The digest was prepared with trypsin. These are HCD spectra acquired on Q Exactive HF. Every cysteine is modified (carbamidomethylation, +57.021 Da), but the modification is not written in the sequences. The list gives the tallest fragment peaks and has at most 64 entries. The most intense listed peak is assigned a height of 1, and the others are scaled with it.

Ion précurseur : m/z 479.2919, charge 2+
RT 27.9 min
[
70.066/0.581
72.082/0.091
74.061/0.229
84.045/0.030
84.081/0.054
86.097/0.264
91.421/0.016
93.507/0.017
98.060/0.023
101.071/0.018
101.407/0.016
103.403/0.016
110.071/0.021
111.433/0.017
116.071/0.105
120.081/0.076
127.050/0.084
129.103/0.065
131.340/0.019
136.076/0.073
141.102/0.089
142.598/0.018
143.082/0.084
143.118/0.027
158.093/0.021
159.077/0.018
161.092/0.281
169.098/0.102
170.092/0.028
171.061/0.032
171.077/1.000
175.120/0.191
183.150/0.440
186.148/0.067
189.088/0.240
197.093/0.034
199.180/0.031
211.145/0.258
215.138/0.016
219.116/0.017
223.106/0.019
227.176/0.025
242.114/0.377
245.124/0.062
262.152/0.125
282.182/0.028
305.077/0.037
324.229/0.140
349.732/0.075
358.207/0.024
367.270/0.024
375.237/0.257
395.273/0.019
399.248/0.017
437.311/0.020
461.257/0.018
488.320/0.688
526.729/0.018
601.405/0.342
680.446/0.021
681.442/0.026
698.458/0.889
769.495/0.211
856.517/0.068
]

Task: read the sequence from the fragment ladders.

The precursor at m/z 479.2919 with charge 2+ has a neutral mass of 956.569 Da.

For the y series, read from the C-terminus and start from water plus a proton (19.018):
y1 175.120: +156.102 = R
y2 262.152: +87.032 = S
y3 375.237: +113.085 = L/I
y4 488.320: +113.083 = L/I
y5 601.405: +113.085 = L/I
y6 698.458: +97.053 = P
y7 769.495: +71.037 = A
End of the y ladder to MH+: 188.08 = a gap that may be G + M, or S + T (this step gives no order)

So far the sequence reads [gap 188.08]APLLLSR, with masses in place of the unread parts. Read L as L or I.

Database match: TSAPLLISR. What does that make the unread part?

TS accounts for the 188.08 gap (calc. 188.080).
Peptide mass: 956.565 Da (calculated).

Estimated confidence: 0.99
Fragment annotation:
175.120,y1
262.152,y2
375.237,y3
488.320,y4
601.405,y5
698.458,y6
349.732,y6++
769.495,y7
189.088,b2
158.093,y1-NH3
245.124,y2-NH3
358.207,y3-NH3
680.446,y6-H2O
171.077,b2-H2O
242.114,b3-H2O
74.061,a1
161.092,a2
141.102,internal AP-CO
159.077,internal SA
169.098,internal AP
183.150,internal PL-CO
199.180,internal LL-CO
211.145,internal PL
227.176,internal LL
282.182,internal APL
324.229,internal PLL
437.311,internal PLLI
70.066,P immonium
86.097,L/I immonium